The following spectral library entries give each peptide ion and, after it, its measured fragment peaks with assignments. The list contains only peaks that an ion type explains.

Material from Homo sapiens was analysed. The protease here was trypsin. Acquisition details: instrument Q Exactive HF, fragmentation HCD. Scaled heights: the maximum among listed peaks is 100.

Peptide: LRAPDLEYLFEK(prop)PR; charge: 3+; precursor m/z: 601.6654
(136.076 : 79) (Y immonium)
(175.120 : 26) (y1)
(243.134 : 9) (internal LE)
(255.146 : 16) (y2-NH3)
(272.172 : 25) (y2)
(296.162 : 12) (internal EK(prop)-H2O)
(314.174 : 10) (internal EK(prop))
(456.294 : 30) (y3)
(553.310 : 36) (b5)
(567.327 : 8) (y4-H2O)
(585.336 : 58) (y4)
(666.397 : 18) (b6)
(767.445 : 17) (a7)
(795.435 : 100) (b7)
(845.492 : 42) (y6)
(930.507 : 17) (a8)
(958.501 : 57) (b8)
(1008.559 : 17) (y7)
(1071.582 : 11) (b9)
How sure: probable

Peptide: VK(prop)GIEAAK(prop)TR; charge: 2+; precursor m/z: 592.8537
(86.097 : 12) (L/I immonium)
(175.120 : 8) (y1)
(242.150 : 7) (internal K(prop)G)
(267.172 : 8) (b2-NH3)
(276.169 : 3) (y2)
(284.198 : 28) (b2)
(300.158 : 3) (internal GIE)
(341.219 : 18) (b3)
(355.236 : 7) (internal K(prop)GI)
(460.289 : 3) (y3)
(484.282 : 3) (internal K(prop)GIE)
(531.330 : 7) (y4)
(534.315 : 3) (y9-H2O++)
(543.323 : 11) (y9++)
(602.364 : 19) (y5)
(731.407 : 31) (y6)
(844.490 : 11) (y7)
(901.513 : 100) (y8)
(1085.632 : 3) (y9)
How sure: probable

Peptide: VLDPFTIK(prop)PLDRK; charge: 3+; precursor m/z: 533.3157
(120.081 : 30) (F immonium)
(129.103 : 21) (y1-H2O)
(147.113 : 6) (y1)
(185.092 : 9) (internal DP-CO)
(185.165 : 57) (a2)
(213.086 : 12) (internal DP)
(213.160 : 23) (b2)
(217.134 : 20) (internal PF-CO)
(245.127 : 13) (internal PF)
(303.208 : 17) (y2)
(328.164 : 6) (internal PFT-H2O)
(346.176 : 11) (internal PFT)
(461.202 : 12) (internal DPFT)
(513.819 : 12) (y8++)
(587.350 : 11) (y9++)
(626.875 : 9) (y10-H2O++)
(628.379 : 100) (y5)
(635.879 : 27) (y10++)
(684.398 : 6) (y11-H2O++)
(693.391 : 12) (y11++)
(812.503 : 51) (y6)
(925.590 : 26) (y7)
(1026.635 : 44) (y8)
(1173.695 : 16) (y9)
How sure: probable